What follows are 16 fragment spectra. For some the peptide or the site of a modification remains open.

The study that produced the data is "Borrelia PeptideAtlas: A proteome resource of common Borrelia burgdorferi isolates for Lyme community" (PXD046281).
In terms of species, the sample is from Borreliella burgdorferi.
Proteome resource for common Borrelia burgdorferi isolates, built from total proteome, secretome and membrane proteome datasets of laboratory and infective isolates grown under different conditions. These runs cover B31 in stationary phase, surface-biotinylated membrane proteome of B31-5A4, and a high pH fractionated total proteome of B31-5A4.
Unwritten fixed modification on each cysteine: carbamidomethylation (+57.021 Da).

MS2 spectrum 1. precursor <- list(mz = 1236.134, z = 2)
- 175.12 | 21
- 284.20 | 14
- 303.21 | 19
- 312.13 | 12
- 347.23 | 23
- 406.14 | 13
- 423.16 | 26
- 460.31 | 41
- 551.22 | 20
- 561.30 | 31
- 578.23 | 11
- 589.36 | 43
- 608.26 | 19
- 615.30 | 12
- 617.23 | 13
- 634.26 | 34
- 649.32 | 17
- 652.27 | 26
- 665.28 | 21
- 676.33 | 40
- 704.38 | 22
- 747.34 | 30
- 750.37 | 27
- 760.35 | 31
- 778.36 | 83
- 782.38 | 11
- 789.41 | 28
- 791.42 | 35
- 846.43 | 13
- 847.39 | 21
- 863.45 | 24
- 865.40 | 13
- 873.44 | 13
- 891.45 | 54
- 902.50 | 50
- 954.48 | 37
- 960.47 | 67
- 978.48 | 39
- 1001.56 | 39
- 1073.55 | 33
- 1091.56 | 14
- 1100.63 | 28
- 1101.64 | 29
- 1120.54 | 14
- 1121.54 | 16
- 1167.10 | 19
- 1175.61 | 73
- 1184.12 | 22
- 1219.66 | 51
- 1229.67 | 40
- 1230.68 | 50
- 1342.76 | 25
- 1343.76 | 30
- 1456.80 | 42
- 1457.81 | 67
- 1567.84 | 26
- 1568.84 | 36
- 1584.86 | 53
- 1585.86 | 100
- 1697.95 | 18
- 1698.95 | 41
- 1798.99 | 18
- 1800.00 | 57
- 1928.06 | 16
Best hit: [+42.0106]-MAGNQQTIQNLEVVLIDEEKR isolated at M+1
Probability correct: 0.75
Observed mass: 2470.253 Da (M+1 peak)
Assigned peaks:
1585.86,y13 isotope
1457.81,y12 isotope
1800.00,y15 isotope
1584.86,y13
1230.68,y10 isotope
902.50,y7
1456.80,y12
1698.95,y14 isotope
1229.67,y10
676.33,y5
1001.56,y8
1568.84,y13-NH3 isotope
561.30,y4
1343.76,y11 isotope
1101.64,y9 isotope
789.41,y6
1100.63,y9
1567.84,y13-NH3
1342.76,y11
175.12,y1
303.21,y2
1697.95,y14
1798.99,y15

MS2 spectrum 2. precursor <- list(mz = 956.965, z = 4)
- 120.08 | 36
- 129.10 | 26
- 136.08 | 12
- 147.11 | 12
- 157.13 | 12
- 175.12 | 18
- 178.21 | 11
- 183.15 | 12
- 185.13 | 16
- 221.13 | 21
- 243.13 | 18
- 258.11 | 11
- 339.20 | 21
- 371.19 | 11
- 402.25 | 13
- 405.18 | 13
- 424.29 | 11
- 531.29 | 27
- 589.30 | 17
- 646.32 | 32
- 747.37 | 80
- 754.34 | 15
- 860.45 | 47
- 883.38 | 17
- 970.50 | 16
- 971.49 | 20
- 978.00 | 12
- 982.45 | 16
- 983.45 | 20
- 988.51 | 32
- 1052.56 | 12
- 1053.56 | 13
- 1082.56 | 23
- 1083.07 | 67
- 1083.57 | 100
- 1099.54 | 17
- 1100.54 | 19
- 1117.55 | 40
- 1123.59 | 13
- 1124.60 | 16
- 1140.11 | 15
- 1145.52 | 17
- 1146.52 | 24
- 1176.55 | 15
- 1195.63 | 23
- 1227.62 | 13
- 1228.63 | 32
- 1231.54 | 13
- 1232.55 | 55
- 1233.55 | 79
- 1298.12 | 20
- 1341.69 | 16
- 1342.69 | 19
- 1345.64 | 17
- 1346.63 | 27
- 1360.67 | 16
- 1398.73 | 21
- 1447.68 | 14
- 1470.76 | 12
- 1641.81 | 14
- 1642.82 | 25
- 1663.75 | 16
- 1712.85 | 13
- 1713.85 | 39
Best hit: unknown
Observed mass: 3823.831 Da

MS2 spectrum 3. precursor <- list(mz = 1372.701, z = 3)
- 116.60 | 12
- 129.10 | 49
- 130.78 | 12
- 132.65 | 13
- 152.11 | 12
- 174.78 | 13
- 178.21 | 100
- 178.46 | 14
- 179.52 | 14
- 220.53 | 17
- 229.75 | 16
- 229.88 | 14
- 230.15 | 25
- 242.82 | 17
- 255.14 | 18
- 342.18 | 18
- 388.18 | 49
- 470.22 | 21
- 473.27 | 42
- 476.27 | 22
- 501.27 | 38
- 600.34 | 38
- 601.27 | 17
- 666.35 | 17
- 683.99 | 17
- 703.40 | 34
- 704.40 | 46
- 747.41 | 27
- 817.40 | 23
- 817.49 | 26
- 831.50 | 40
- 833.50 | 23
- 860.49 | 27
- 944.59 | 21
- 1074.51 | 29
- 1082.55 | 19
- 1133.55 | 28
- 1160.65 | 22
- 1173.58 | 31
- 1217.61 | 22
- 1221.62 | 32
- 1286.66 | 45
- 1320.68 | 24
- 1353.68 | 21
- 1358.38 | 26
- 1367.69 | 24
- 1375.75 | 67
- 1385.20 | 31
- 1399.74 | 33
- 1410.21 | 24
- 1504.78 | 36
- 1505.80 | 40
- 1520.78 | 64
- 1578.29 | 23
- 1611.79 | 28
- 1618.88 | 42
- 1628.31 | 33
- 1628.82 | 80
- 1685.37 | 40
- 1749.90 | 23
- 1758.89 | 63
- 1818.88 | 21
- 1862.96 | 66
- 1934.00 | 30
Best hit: not identified
Observed mass: 4115.081 Da

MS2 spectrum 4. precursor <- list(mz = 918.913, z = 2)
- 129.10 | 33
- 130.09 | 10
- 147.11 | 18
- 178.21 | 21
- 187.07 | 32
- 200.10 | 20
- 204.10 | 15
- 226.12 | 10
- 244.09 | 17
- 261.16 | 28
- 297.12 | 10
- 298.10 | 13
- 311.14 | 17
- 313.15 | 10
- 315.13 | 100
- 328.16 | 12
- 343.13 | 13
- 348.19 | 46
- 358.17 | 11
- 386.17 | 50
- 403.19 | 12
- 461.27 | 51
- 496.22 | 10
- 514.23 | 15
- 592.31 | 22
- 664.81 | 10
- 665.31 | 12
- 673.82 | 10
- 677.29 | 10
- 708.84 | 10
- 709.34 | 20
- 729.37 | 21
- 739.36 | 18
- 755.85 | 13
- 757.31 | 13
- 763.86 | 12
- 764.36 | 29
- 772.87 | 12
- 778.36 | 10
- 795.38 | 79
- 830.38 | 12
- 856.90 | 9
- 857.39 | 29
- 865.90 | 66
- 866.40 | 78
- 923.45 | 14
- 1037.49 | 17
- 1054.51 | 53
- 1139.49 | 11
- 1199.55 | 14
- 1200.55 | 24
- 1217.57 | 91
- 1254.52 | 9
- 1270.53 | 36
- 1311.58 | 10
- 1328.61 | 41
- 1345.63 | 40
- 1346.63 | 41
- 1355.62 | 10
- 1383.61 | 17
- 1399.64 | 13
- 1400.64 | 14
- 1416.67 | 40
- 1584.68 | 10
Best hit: unidentified
Observed mass: 1835.811 Da

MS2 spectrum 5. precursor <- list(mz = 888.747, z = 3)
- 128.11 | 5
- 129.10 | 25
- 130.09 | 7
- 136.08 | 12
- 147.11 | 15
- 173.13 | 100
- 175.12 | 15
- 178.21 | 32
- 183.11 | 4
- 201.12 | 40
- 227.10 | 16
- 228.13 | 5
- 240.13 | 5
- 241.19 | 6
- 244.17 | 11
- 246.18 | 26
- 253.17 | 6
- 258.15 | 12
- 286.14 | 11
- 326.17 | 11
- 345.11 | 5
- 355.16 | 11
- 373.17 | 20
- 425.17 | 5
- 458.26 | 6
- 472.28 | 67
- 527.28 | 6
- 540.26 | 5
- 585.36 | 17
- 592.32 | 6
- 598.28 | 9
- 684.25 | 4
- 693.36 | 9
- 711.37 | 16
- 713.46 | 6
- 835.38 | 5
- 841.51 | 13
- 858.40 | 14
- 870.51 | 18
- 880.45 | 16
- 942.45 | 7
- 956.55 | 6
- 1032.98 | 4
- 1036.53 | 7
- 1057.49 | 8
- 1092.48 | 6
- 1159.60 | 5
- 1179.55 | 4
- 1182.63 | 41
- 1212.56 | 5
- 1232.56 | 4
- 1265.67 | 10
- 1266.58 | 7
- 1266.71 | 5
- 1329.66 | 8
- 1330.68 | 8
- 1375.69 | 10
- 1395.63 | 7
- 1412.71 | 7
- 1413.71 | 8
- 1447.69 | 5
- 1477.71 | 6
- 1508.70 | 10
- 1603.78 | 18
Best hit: unassigned
Observed mass: 2663.219 Da

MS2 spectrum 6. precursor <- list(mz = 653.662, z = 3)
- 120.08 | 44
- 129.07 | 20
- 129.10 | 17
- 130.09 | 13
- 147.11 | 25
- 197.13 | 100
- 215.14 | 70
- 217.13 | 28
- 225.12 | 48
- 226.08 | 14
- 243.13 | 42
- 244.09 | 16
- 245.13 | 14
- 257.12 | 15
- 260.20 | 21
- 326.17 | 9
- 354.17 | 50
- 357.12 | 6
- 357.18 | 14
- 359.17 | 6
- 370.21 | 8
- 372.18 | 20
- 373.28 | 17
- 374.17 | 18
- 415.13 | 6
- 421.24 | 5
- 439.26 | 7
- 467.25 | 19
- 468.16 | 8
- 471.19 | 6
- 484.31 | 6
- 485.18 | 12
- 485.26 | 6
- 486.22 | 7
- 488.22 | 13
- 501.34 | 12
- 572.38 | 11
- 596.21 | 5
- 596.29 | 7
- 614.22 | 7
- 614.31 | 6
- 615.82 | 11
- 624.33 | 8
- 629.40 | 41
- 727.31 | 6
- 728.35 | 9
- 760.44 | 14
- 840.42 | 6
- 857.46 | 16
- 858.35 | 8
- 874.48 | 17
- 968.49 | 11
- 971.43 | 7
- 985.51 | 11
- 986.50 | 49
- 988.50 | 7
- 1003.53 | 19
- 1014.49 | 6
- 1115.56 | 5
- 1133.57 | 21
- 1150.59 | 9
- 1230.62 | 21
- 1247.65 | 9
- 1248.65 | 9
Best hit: unknown
Observed mass: 1957.964 Da

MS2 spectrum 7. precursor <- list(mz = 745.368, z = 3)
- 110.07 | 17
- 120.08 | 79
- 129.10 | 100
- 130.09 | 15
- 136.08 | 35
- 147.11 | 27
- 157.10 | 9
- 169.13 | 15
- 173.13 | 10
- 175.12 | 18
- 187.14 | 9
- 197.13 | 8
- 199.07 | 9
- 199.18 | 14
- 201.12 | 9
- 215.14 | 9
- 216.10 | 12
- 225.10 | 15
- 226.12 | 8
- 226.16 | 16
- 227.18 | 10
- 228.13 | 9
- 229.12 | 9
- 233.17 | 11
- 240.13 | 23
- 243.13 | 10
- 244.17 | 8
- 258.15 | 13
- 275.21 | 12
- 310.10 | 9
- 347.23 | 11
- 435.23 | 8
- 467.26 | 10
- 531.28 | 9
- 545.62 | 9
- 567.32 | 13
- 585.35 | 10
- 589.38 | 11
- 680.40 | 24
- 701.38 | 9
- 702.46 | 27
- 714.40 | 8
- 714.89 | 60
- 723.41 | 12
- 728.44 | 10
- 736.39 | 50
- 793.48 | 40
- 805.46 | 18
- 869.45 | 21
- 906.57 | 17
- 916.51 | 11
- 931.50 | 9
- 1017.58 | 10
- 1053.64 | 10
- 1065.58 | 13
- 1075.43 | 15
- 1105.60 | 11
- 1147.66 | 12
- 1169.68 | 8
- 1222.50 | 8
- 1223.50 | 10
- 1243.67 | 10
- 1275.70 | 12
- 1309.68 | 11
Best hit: unassigned
Observed mass: 2233.082 Da

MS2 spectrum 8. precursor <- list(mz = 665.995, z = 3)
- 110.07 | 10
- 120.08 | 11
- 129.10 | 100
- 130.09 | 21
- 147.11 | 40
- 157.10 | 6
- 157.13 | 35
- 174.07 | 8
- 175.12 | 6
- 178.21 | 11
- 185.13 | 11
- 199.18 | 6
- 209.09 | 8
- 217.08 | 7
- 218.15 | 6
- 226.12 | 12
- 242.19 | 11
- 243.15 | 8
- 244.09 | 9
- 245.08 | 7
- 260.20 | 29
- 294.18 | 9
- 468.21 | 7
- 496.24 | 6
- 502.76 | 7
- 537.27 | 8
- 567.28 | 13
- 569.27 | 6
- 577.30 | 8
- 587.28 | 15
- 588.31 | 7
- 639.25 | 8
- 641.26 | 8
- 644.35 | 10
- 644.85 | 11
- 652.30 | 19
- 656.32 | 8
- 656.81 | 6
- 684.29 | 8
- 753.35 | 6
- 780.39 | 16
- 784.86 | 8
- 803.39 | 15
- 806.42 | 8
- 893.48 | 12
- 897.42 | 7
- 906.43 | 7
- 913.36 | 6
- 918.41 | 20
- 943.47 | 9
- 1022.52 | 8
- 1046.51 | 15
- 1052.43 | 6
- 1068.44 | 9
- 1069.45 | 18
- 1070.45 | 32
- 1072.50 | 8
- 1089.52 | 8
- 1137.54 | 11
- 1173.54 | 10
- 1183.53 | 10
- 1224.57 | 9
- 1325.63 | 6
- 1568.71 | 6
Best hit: AINKNETSN[+0.9840]ELKDENFK isolated at M+1
Probability correct: 0.95
PTMs: deamidation on N9 | Observed mass: 1994.963 Da (M+1 peak) | Order taken from the database: A1-I2, N3-K4, N5-E6, E14-N15
Assigned peaks:
129.10,y1-H2O
147.11,y1
157.13,a2
130.09,y1-NH3
652.30,y5
780.39,y6
893.48,y7
1137.54,y9
185.13,b2
120.08,immonium F
294.18,y2
1224.57,y10
537.27,y4
784.86,y13^2
1022.52,y8
502.76,y8-H2O^2
897.42,y15-NH3^2
1325.63,y11
1568.71,y13

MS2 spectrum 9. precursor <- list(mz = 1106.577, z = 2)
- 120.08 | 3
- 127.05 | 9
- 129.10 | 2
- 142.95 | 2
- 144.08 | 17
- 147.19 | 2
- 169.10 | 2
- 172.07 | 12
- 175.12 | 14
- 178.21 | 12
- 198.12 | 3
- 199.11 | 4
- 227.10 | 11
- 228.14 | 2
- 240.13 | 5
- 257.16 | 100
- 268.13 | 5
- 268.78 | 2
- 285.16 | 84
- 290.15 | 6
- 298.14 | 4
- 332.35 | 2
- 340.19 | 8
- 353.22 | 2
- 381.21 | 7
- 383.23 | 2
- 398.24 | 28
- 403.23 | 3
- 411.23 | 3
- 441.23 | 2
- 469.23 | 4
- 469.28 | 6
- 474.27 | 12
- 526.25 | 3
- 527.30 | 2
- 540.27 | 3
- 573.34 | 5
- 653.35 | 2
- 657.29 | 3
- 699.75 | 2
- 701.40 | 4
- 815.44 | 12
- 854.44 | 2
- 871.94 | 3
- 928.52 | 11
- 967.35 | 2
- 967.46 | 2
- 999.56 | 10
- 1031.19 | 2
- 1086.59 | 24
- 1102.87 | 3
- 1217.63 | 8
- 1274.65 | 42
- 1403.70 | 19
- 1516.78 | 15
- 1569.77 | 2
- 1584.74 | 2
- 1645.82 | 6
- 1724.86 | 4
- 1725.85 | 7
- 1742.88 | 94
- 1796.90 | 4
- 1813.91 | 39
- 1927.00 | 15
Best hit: unassigned
Observed mass: 2211.139 Da

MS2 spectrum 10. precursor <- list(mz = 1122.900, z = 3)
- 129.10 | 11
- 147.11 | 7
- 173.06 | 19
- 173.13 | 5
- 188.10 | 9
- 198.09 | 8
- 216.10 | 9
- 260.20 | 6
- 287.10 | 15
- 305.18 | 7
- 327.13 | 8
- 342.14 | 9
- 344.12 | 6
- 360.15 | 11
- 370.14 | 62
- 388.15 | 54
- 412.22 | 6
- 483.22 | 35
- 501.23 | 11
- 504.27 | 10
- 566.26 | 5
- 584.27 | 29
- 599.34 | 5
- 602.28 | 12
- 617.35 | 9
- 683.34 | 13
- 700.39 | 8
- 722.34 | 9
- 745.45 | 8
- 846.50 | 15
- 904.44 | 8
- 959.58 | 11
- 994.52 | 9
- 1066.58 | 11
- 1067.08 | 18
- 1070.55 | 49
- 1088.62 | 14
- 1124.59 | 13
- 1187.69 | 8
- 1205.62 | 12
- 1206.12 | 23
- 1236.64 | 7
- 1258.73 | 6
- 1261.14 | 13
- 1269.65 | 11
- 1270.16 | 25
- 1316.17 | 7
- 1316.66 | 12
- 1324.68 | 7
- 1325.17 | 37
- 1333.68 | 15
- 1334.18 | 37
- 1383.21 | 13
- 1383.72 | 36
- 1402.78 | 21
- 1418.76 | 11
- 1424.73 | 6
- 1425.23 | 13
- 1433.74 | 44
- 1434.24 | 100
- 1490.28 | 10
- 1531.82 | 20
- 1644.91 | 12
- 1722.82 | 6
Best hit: [+42.0106]-EN[+0.9840]TITVQQYDSNGTKLEGSAVEITKLDEIK
Probability correct: 0.99
PTMs: acetylation on the N-terminus and deamidation on N2 | Observed mass: 3365.678 Da | Order taken from the database: E1-T3, Y9-D10, S11-K15, G18-S19, D27-E28
Assigned peaks:
1434.24,y26^2 isotope
1433.74,y26^2
1334.18,y24^2 isotope
1325.17,y24-NH3^2
1383.72,y25^2 isotope
1270.16,y23^2 isotope
1206.12,y22^2 isotope
1402.78,y13
1531.82,y14
1067.08,y20^2 isotope
1333.68,y24^2
846.50,y7
1088.62,y9
1425.23,y26-NH3^2
1383.21,y25^2
1644.91,y15
1205.62,y22^2
360.15,internal SNGT
959.58,y8
129.10,y1-H2O
1066.58,y20^2
1269.65,y23^2
1490.28,y27^2
504.27,y4
216.10,internal GSA
617.35,y5
198.09,internal GSA-H2O
745.45,y6
1187.69,y10
1324.68,y24-H2O^2
147.11,y1
1424.73,y26-H2O^2
260.20,y2
1258.73,y11
599.34,y5-H2O

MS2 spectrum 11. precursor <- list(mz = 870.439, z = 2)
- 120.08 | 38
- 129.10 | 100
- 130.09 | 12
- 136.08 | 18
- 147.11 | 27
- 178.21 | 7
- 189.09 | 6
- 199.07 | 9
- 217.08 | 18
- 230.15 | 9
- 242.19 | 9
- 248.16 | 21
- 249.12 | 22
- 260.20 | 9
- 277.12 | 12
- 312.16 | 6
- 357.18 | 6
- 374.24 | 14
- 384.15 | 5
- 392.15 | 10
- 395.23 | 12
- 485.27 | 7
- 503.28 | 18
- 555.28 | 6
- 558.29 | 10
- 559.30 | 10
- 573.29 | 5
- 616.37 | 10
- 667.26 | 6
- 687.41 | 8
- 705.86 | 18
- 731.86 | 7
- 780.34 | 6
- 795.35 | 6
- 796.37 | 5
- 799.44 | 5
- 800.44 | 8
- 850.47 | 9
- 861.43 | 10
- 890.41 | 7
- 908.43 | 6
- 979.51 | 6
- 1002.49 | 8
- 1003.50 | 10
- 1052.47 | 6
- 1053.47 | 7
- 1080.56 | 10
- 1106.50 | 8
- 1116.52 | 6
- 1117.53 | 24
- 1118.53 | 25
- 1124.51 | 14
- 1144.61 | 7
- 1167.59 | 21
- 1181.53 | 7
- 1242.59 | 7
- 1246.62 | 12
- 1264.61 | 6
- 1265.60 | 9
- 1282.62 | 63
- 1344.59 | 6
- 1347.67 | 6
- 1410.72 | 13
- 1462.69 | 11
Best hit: ESIKN[+0.9840]STEYAIENLK
Probability correct: 0.99
PTMs: deamidation on N5 | Observed mass: 1738.863 Da | Order taken from the database: E1-S2
Assigned peaks:
129.10,y1-H2O
1282.62,y11
147.11,y1
1167.59,y10
217.08,b2
705.86,y12^2
503.28,y4
136.08,immonium Y
1124.51,b10
374.24,y3
1410.72,y12
130.09,y1-NH3
1080.56,y9
616.37,y5
861.43,parent-H2O^2
850.47,y7
242.19,y2-H2O
260.20,y2
1265.60,y11-NH3
199.07,b2-H2O
687.41,y6
1106.50,b10-H2O
1053.47,b9
890.41,b8
485.27,y4-H2O
189.09,a2
357.18,internal IEN
312.16,b3-H2O
555.28,b5-H2O
1264.61,y11-H2O
979.51,y8
573.29,b5

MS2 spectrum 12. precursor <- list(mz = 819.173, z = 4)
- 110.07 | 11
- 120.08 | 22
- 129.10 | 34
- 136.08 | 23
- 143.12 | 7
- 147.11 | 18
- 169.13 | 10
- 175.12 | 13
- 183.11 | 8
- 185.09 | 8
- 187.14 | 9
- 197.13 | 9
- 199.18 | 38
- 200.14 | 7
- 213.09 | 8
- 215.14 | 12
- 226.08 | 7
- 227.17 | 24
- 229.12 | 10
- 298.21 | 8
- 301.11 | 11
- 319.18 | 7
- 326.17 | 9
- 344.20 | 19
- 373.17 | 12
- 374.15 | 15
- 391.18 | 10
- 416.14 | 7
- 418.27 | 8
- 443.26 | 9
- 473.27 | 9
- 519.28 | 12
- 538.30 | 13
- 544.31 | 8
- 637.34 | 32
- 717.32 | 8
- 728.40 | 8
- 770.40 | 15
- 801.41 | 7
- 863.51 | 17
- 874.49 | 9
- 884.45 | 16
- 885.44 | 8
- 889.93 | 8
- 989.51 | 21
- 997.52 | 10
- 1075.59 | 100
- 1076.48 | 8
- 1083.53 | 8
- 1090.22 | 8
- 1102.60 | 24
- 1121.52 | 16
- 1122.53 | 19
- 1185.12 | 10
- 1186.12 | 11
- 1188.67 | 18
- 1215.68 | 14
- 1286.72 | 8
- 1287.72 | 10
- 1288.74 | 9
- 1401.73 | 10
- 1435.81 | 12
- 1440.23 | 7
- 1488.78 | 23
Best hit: not identified
Observed mass: 3272.663 Da

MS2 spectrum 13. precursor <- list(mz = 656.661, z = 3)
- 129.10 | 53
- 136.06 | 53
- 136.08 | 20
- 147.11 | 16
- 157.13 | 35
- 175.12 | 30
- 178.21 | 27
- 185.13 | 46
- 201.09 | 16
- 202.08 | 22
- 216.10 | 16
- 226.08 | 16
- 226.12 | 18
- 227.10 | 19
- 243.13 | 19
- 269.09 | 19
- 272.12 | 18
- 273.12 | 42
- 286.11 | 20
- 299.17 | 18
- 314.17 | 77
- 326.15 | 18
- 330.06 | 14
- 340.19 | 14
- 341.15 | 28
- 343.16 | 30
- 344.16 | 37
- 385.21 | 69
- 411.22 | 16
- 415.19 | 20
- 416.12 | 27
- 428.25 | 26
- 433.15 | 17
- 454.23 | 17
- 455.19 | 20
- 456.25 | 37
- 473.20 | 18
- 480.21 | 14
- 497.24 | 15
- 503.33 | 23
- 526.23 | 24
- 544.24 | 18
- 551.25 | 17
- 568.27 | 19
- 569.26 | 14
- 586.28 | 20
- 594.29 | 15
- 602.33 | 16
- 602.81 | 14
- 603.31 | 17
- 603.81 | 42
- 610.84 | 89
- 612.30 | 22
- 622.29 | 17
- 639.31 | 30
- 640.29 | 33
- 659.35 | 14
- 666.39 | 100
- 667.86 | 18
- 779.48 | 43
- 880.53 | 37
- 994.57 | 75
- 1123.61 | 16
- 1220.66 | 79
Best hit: unidentified
Observed mass: 1966.961 Da

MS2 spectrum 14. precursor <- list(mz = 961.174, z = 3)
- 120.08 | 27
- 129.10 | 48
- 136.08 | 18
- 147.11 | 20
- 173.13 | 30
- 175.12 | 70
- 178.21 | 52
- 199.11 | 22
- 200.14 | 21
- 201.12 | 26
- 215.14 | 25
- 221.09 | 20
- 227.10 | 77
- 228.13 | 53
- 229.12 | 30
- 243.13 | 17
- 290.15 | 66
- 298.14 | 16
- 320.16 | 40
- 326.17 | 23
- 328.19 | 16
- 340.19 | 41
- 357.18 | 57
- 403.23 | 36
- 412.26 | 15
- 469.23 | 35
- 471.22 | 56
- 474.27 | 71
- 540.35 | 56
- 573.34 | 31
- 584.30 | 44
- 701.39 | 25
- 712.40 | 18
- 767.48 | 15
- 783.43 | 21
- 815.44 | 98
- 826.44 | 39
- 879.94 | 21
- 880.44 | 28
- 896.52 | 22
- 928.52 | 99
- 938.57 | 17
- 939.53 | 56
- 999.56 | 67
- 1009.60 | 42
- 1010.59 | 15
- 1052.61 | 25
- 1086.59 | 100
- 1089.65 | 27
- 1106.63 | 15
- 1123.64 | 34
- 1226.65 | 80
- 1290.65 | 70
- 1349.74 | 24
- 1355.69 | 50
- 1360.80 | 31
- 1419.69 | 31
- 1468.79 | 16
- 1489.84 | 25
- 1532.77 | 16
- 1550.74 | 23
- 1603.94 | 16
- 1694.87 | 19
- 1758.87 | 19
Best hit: [+42.0106]-AIEN[+0.9840]IKNIIAPELEGM[+15.9949]SALNQVAIDR
Probability correct: 0.98
PTMs: acetylation on the N-terminus, deamidation on N4 and oxidation on M16 | Observed mass: 2880.500 Da | Order taken from the database: A1-I8, P11-E12, G15-M16
Assigned peaks:
1086.59,y10
928.52,y8
815.44,y7
1226.65,y12-CH4SO
227.10,internal PE
474.27,y4
175.12,y1
1290.65,y12
999.56,y9
290.15,y2
939.53,b8
228.13,internal NI
1355.69,y13-CH4SO
340.19,internal PEL
403.23,y3
469.23,internal PELE
1123.64,b10
1419.69,y13
573.34,y5
229.12,internal N[+0.9840]I
880.44,y16^2 isotope
201.12,internal N[+0.9840]I-CO
215.14,internal IE-CO
701.39,y6
1052.61,b9
1349.74,b12
199.11,internal PE-CO
879.94,y16^2
200.14,internal NI-CO
1694.87,y16-CH4SO
1758.87,y16
243.13,internal IE
298.14,internal APE
1532.77,y14
328.19,a3
1468.79,y14-CH4SO
412.26,internal NIIA

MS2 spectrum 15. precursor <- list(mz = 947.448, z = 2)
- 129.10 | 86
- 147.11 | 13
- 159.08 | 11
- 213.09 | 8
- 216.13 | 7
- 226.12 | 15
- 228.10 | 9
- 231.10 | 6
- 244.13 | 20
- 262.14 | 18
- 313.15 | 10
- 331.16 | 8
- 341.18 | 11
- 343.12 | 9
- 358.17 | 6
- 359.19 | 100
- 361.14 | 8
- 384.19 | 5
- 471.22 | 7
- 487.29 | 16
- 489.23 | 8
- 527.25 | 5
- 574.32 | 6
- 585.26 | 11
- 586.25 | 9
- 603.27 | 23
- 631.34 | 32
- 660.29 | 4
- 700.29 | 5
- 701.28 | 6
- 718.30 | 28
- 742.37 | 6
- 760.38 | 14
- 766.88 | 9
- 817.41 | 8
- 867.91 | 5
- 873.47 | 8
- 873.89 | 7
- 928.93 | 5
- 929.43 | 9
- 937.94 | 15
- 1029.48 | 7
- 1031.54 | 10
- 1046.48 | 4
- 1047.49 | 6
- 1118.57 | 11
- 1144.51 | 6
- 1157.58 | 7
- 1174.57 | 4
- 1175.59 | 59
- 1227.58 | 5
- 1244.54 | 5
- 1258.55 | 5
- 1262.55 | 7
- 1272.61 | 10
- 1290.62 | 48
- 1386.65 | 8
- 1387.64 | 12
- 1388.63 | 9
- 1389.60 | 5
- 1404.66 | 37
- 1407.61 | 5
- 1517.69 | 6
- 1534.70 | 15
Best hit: GTSDKNN[+0.9840]GSGTLEGSKPDK isolated at M+1
Probability correct: 0.99
PTMs: deamidation on N7 | Observed mass: 1892.881 Da (M+1 peak) | Order taken from the database: G1-T2, S3-D4, G10-T11
Assigned peaks:
359.19,y3
129.10,y1-H2O
1175.59,y12
1290.62,y13
1404.66,y14
631.34,y6
718.30,b7
603.27,b6
244.13,y2-H2O
262.14,y2
487.29,y4
937.94,parent-H2O^2
1534.70,b16
760.38,y7
147.11,y1
1387.64,y14-NH3
159.08,b2
1118.57,y11
585.26,b6-H2O
341.18,y3-H2O
1031.54,y10
1272.61,y13-H2O
313.15,internal SDK-H2O
343.12,b4-H2O
228.10,b3-H2O
1388.63,y14-NH3 isotope
766.88,y15^2
586.25,b6-NH3
1386.65,y14-H2O
361.14,b4
873.47,y8
489.23,b5
331.16,internal SDK
213.09,internal PD
216.13,internal SK
1262.55,b13
1157.58,y12-H2O
873.89,b18^2
471.22,b5-H2O
358.17,internal DKN
574.32,y5
701.28,b7-NH3
742.37,y7-H2O
867.91,y17^2
700.29,b7-H2O
1244.54,b13-H2O
660.29,b14^2

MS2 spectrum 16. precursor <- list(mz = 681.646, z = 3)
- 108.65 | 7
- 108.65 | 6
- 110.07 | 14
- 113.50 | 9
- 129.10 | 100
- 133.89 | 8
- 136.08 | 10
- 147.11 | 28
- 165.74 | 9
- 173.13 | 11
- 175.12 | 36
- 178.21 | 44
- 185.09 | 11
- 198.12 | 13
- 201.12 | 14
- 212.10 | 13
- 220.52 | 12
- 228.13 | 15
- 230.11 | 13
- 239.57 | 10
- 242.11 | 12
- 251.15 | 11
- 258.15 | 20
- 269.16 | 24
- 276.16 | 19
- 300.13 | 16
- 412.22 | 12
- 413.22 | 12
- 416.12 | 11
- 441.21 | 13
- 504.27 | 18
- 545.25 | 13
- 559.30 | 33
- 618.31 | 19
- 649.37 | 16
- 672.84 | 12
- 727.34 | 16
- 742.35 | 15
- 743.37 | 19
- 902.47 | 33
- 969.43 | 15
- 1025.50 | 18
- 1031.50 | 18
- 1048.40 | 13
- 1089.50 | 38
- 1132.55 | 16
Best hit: no confident match
Observed mass: 2041.916 Da